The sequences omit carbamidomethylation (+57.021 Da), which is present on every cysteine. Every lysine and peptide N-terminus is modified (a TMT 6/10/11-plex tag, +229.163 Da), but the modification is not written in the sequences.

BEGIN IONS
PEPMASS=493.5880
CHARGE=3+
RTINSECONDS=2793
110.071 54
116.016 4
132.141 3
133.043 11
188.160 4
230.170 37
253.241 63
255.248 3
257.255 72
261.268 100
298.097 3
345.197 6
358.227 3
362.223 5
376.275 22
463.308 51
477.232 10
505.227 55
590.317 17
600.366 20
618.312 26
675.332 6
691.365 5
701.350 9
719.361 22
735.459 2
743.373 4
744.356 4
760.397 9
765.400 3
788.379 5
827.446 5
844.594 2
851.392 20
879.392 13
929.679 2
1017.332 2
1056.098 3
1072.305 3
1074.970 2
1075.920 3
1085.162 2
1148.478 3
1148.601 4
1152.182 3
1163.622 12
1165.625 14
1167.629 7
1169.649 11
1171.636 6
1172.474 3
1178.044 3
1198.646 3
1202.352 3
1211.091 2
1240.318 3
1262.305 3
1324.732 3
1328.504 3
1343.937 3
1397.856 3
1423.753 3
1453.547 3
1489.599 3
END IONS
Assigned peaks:
y1: 376.275
y2: 463.308
y3: 600.366
y4: 760.397
b1: 345.197
b2: 505.227
b3: 618.312
b4: 719.361
b5: 879.392
y4-NH3: 743.373
b4-H2O: 701.350
a2: 477.232
a3: 590.317
a4: 691.365
a5: 851.392
int CH: 298.097
imm H: 110.071
imm C(cam): 133.043
whole tag: 230.170
Shortlist:
1) DCLTCHSK (99%)
PTMs: only the fixed ones
Elemental formula: C55[13C]8H105N15[15N]2O19S2
Theoretical neutral mass: 1477.7423 Da
Intensity explained: 50%
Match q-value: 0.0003
Source protein: Protein SSUH2 homolog (MGAL_10B031343, A0A8B6BW57)
Location: 239-246
Residues the ladder does not order: none

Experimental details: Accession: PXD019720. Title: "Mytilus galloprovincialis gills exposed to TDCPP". Origin (species): Mytilus galloprovincialis. Experimental condition: run type: fraction series; material: gills; mixed conditions: control, solvent control (acetone) and TDCPP 10 µg/L at 7 and 28 days; extract: high pH reversed-phase peptide fraction; fraction: fraction 4. Peptides were produced with trypsin as the protease. Data acquired on LTQ Orbitrap Elite.